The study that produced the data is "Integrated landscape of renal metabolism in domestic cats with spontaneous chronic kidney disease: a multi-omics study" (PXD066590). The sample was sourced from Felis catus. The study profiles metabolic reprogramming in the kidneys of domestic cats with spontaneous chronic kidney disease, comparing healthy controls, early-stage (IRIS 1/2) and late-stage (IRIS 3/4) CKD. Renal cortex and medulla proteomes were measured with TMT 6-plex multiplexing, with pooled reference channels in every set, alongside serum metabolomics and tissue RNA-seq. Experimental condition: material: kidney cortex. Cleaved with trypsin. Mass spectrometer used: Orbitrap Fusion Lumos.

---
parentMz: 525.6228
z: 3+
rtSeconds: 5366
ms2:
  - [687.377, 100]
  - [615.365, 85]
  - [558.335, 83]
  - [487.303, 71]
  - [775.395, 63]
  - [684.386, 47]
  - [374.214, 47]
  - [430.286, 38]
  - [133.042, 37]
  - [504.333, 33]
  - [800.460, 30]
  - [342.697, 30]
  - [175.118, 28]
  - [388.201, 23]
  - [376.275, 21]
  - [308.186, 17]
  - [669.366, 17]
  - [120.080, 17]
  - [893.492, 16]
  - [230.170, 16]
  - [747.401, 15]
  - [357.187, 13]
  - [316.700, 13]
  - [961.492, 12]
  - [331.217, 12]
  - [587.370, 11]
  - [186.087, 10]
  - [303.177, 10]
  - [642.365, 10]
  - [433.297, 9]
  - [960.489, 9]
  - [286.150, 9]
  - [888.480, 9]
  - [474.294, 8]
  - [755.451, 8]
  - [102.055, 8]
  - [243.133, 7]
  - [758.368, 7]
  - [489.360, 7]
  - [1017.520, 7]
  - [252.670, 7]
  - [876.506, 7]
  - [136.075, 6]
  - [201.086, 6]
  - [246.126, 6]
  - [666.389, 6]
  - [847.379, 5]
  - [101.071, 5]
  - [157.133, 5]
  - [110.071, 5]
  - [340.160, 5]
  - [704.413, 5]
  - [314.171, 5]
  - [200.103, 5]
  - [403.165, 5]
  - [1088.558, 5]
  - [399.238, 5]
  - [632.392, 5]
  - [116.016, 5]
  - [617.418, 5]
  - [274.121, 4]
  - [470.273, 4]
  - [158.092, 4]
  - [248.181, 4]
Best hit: (+229.16)-TVGQC(+57.02)LEAIAQR (0.99)
Theoretical neutral mass: 1573.8449 Da
Mass error: +1.0 ppm
Intensity explained: 70%
Bonds covered: 11 of 11
Source protein: Medium-chain acyl-CoA ligase ACSF2, mitochondrial (ACSF2, A0ABI8ADC0)
Residues: 45-56
Neutral mass: 1573.847 Da
Ions assigned: 687.377 y6 | 615.365 b4 | 558.335 y5 | 487.303 b3 | 775.395 b5 | 374.214 y3 | 430.286 b2 | 133.042 Imm-C(cam) | 800.460 y7 | 175.118 y1 | 669.366 y6-H2O | 230.170 whole tag | 747.401 a5 | 357.187 y3-NH3 | 331.217 b1 | 587.370 a4 | 186.087 int GQ | 303.177 y2 | 960.489 y8 | 286.150 y2-NH3 | 888.480 b6 | 102.055 Imm-E | 243.133 int LE | 758.368 b5-NH3 | 1017.520 b7 | 201.086 int EA | 246.126 int C(+57.02)L-CO | 101.071 Imm-Q | 314.171 int LEA | 200.103 int AQ | 403.165 int C(+57.02)LE | 1088.558 b8 | 274.121 int C(+57.02)L | 470.273 y4-NH3 | 158.092 y1-NH3